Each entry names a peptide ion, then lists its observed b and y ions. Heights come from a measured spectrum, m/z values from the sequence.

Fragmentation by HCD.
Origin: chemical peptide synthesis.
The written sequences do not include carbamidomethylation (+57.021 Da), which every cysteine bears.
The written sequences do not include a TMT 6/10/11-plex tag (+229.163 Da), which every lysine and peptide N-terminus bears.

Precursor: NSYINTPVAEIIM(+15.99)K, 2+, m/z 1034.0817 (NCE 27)
```
- (344.213,30) b1
- (376.276,40) y1
- (431.245,20) b2
- (523.311,30) y2
- (594.308,50) b3
- (636.395,20) y3
- (707.393,60) b4
- (749.479,10) y4
- (821.435,40) b5
- (878.522,20) y5
- (922.483,100) b6
- (949.559,20) y6
- (1118.604,10) b8
- (1145.680,60) y8
- (1246.728,10) y9
- (1318.684,10) b10
- (1360.771,20) y10
- (1431.768,10) b11
```

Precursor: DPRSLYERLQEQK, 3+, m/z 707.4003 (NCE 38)
```
- (299.679,3) b3^2
- (343.195,2) b4^2
- (345.197,100) b1
- (376.276,48) y1
- (381.221,2) y4^2
- (504.334,23) y2
- (515.814,12) y6^2
- (545.790,2) b7^2
- (580.335,5) y7^2
- (623.841,3) b8^2
- (633.377,18) y3
- (661.867,8) y8^2
- (718.409,15) y9^2
- (744.412,8) b10^2
- (761.435,11) y4
- (761.925,23) y10^2
- (874.520,11) y5
- (888.502,11) y12^2
```

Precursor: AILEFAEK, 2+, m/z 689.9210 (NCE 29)
```
- (301.207,65) b1
- (376.276,67) y1
- (414.291,89) b2
- (505.318,22) y2
- (527.375,61) b3
- (576.355,50) y3
- (656.418,85) b4
- (723.424,76) y4
- (803.486,37) b5
- (852.466,65) y5
- (874.524,25) b6
- (965.551,100) y6
- (1003.566,42) b7
- (1078.635,56) y7
```

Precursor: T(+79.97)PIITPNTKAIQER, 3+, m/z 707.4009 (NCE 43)
```
- (175.119,100) y1
- (304.162,13) y2
- (411.184,57) b1
- (432.220,19) y3
- (487.303,11) y6^2
- (537.827,8) y7^2
- (545.304,15) y4
- (594.849,4) y8^2
- (616.341,24) y5
- (621.321,12) b3
- (643.375,68) y9^2
- (693.899,32) y10^2
- (750.441,17) y11^2
- (806.983,6) y12^2
- (855.509,21) y13^2
- (973.599,5) y6
- (1074.647,5) y7
- (1188.690,7) y8
- (1285.743,56) y9
- (1386.790,19) y10
- (1499.874,11) y11
- (1612.958,3) y12
```

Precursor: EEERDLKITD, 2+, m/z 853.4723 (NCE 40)
```
- (134.045,11) y1
- (359.213,52) b1
- (488.255,46) b2
- (545.327,27) y7^2
- (609.848,28) y8^2
- (617.298,47) b3
- (674.370,27) y9^2
- (679.888,100) b7^2
- (705.434,33) y4
- (736.430,38) b8^2
- (773.399,33) b4
- (818.518,54) y5
- (888.426,91) b5
- (933.545,27) y6
- (1001.510,23) b6
- (1218.689,23) y8
```